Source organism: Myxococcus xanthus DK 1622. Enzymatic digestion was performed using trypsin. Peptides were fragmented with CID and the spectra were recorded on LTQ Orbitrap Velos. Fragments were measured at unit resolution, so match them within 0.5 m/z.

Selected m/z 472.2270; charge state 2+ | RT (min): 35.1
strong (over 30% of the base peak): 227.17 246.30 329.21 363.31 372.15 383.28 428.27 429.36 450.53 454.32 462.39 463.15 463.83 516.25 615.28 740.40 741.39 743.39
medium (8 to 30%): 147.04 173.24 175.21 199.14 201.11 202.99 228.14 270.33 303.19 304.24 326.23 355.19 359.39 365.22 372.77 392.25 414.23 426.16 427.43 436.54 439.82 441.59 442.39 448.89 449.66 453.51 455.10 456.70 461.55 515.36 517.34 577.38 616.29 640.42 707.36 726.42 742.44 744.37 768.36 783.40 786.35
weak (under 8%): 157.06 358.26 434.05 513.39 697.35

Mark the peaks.
* 372.15 = y3 +HTD
* 516.25 = y5 +SG
* 615.28 = y6 +V
* 743.39 = y7 +Q
* 201.11 = b2 +SI
* 329.21 = b3 +Q
* 428.27 = b4 +V
* 515.36 = b5 +S
* 173.24 = a2
* 355.19 = y3-17 or b7^2
* 517.34 = y5 iso1
* 616.29 = y6 iso1
* 744.37 = y7 iso1

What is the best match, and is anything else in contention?
SIQVSGHTD
Match probability: 99%
Lower-ranked matches: none

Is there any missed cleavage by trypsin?
It has none.